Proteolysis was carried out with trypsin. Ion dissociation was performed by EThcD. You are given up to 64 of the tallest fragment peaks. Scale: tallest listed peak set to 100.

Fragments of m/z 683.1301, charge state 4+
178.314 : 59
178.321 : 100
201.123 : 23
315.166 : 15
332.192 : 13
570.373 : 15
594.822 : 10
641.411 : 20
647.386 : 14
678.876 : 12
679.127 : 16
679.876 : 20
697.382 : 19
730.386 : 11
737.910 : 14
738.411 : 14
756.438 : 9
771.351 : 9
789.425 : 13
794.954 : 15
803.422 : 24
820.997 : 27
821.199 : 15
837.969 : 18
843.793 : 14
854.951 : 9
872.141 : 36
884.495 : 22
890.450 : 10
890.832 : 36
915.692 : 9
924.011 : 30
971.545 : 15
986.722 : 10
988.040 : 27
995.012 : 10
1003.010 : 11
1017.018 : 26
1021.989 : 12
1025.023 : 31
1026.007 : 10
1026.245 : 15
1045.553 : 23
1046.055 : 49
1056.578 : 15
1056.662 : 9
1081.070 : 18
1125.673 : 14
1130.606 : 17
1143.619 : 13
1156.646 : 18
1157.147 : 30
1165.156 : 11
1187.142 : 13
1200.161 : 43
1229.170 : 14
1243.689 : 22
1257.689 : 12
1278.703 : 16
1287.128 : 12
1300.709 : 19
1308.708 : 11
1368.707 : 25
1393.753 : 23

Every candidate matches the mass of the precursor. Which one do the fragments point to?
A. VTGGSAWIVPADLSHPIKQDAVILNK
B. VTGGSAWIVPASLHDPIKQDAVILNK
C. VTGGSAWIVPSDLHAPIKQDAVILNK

Choose B, VTGGSAWIVPASLHDPIKQDAVILNK.

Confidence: confident, 99%
Marked peaks: 843.793: y24+++, 570.373: z5, 641.411: z6, 756.438: z7, 884.495: z8, 1125.673: z10, 737.910: z13++, 837.969: z15++, 971.545: z18++, 1156.646: z21++, 1200.161: z22++, 872.141: z25+++, 201.123: b2, 315.166: b4, 332.192: c4, 789.425: c8, 1056.578: c11, 1143.619: c12, 1393.753: c14, 697.382: c14++, 803.422: c16++, 924.011: c18++, 988.040: c19++, 1045.553: c20++, 1081.070: c21++, 1130.606: c22++, 1187.142: c23++, 1243.689: c24++, 1300.709: c25++, 678.876: parent-NH3++++, 679.127: parent-NH3++++ isotope, 738.411: z13++ isotope, 1046.055: c20++ isotope, 1157.147: z21++ isotope